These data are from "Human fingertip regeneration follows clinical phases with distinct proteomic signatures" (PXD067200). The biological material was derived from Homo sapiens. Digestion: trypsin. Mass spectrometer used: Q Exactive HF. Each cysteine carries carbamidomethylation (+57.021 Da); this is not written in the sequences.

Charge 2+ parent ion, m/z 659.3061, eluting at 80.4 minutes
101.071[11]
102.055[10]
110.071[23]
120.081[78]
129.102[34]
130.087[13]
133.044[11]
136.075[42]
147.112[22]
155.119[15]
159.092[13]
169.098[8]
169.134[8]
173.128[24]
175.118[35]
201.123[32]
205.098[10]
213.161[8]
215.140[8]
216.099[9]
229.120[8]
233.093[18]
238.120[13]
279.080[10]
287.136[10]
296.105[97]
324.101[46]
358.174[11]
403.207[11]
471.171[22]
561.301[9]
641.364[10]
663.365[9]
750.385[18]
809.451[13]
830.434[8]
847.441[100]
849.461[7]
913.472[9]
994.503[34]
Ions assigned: y(1) 175.12; y(4) 403.21; y(6) 663.37; y(7) 750.39; y(8) 847.44; y(9) 994.50; b(2) 324.10; b(3) 471.17; a(1) 133.04; a(2) 296.11; Imm-F 120.08; Imm-Y 136.08
Peptide: CYFPSFLGGNR [high, 99%]
Modifications: only the fixed ones
Calculated monoisotopic mass: 1316.5972 Da
Mass error: +0.3 ppm
Intensity explained: 57%
Cleavages seen: 6 of 10
From protein: Alkaline ceramidase 1 (ACER1, Q8TDN7)
Measured neutral mass: 1316.598 Da
Stretches of unproven order: C1-Y2, F6-L7, G8-N10